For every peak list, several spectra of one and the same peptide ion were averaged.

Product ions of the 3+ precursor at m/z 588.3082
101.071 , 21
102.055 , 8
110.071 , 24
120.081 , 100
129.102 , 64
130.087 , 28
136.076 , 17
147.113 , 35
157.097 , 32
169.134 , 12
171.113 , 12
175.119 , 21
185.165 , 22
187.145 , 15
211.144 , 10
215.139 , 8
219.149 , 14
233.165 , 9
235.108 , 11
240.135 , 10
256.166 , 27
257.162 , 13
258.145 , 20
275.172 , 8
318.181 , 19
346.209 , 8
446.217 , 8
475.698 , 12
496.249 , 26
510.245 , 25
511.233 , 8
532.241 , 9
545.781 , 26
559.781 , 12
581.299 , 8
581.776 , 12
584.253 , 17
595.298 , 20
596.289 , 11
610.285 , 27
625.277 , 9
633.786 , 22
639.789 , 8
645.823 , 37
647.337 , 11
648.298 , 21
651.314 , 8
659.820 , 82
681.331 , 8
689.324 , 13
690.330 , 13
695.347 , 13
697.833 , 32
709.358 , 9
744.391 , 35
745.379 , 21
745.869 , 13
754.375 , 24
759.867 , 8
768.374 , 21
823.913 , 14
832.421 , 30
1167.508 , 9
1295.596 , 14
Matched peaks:
  129.102 a2
  147.113 y1
  697.833 y13^2
  157.097 b2
  832.421 y16^2
  130.087 y1-NH3
  256.166 b3
  754.375 y14^2
  745.379 b8-H2O
  648.298 y12^2
  101.071 Q immonium
  258.145 y2-NH3
  1295.596 y12
  823.913 y16-NH3^2
  689.324 y13-NH3^2
  257.162 y2-H2O
  745.869 y14-NH3^2
  1167.508 y10
  346.209 y3
  275.172 y2
  639.789 y12-NH3^2
  102.055 E immonium
Candidate peptides: {"VGVIVGAEQQVAEVAQK, carrying a potassium ion in place of a proton (+37.956 Da) at an undetermined site": "confident, 99%"}
Protein: D-methionine-binding lipoprotein MetQ (metQ, P28635) | Residues: 35-51 | Organism: Escherichia coli

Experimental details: This sample is of Escherichia coli origin. Fragmentation type: HCD.